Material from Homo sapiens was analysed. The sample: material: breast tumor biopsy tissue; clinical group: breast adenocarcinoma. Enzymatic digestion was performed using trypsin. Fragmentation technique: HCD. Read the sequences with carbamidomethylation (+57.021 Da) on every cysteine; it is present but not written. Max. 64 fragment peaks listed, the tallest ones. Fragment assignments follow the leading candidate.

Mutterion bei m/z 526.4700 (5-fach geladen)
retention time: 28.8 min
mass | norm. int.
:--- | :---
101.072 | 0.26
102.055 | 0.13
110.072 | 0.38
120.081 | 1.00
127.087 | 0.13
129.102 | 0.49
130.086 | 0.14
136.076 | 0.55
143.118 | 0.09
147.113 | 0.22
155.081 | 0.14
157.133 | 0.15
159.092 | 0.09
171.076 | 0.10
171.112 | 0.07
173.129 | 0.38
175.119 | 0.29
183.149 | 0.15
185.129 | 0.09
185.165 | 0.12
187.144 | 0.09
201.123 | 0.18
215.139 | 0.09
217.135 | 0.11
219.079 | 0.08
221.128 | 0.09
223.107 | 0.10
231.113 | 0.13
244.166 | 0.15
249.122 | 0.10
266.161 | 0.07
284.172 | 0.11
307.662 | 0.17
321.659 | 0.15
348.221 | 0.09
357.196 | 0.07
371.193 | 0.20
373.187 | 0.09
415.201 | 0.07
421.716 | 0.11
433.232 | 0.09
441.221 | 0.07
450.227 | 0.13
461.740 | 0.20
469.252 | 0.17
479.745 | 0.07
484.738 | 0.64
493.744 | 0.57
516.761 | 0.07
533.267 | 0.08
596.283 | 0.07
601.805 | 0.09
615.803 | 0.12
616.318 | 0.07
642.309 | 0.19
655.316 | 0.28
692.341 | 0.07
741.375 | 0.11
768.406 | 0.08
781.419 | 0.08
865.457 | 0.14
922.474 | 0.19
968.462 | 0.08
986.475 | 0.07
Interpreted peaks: 147.113 -> y1+ +K | 284.172 -> y2+ +H | 469.252 -> y5+ +GGA | 655.316 -> y7+ +GE | 768.406 -> y8+ +L | 865.457 -> y9+ +P | 433.232 -> y9++ | 922.474 -> y10+ +G | 461.740 -> y10++ | 642.309 -> b5+ | 321.659 -> b5++ | 741.375 -> b6+ +V | 371.193 -> b6++ | 421.716 -> b7++ +T | 450.227 -> b8++ +G | 986.475 -> b9+ +S | 493.744 -> b9++ | 615.803 -> b11++ +PF | 129.102 -> y1-H2O+ | 130.086 -> y1-NH3+ | 266.161 -> y2-H2O+ | 441.221 -> b8-H2O++ | 968.462 -> b9-H2O+ | 484.738 -> b9-H2O++ | 533.267 -> b10-H2O++ | 127.087 -> internal-GP-CO | 143.118 -> internal-LG-CO | 155.081 -> internal-GP | 171.112 -> internal-LG | 173.129 -> internal-VT-CO | 201.123 -> internal-VT | 221.128 -> internal-FT-CO | 231.113 -> internal-FT-H2O | 249.122 -> internal-FT | 373.187 -> internal-PFQ | 101.072 -> imm Q | 102.055 -> imm E | 110.072 -> imm H | 120.081 -> imm F | 136.076 -> imm Y
Best hit: YRGQHVTGSPFQFTVGPLGEGGAHK picked at isotope +1 90%
Modifications: none
Chemical formula: C118H175N35O34
Calculated monoisotopic mass: 2626.3041 Da
Explained intensity: 77%
Bonds covered: 13 of 24
Taxon: Homo sapiens